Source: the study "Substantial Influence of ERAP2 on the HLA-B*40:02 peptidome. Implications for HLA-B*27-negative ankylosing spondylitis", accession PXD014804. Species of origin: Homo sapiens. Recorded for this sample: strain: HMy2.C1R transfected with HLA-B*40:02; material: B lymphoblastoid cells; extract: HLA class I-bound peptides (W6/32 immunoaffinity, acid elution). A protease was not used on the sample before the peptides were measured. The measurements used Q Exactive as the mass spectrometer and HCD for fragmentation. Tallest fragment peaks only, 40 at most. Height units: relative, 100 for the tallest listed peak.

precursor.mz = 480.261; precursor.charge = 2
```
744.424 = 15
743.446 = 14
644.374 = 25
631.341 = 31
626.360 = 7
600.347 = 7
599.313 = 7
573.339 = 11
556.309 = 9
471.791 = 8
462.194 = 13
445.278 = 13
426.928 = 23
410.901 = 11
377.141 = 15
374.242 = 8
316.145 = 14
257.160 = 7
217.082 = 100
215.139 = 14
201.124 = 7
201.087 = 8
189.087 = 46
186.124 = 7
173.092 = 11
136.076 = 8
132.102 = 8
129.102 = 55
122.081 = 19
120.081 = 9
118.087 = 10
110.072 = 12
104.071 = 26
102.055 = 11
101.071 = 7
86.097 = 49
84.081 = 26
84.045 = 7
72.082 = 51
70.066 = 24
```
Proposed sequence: SEVAQAGKAV - firm
Mods: none; Elemental formula: C40H70N12O15; Share of listed intensity explained: 47%; Protein match: E3 ubiquitin-protein ligase TRIM33 (TRIM33, Q9UPN9); Position in protein: 1060-1069; Organism: Homo sapiens; Precursor neutral mass: 958.507 Da; Order taken from the database: S1-E2, G7-A9
Fragment assignments:
ion	m/z
y1+	118.087
y4+	374.242
y5+	445.278
y6+	573.339
y7+	644.374
y8+	743.446
b2+	217.082
b3+	316.145
y6-NH3+	556.309
a2+	189.087
AGK internal	257.160
Imm-V	72.082
Imm-E-H2O	84.045
Imm-K-NH3	84.081
Imm-Q	101.071
Imm-E	102.055